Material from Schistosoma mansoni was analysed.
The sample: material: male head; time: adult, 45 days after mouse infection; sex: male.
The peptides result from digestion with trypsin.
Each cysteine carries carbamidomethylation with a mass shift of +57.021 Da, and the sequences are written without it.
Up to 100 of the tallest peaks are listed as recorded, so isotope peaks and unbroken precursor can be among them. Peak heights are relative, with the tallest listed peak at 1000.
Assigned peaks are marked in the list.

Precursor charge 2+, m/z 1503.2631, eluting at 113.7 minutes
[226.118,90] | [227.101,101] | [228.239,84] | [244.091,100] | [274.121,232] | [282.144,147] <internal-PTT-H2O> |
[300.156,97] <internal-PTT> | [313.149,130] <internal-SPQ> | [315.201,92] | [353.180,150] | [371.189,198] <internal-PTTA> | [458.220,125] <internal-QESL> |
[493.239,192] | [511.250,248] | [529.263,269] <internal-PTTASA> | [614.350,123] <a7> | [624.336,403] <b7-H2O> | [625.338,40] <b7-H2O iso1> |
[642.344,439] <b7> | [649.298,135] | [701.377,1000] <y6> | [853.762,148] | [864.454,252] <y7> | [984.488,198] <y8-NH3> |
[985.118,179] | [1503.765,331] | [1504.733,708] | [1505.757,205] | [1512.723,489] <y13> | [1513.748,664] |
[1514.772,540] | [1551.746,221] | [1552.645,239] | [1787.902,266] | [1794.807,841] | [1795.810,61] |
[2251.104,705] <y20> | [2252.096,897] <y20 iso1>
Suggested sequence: IPTTASALPESSPQLPNNVSHYPQESLK 60%; something unlisted 40%
Precursor neutral mass: 3004.512 Da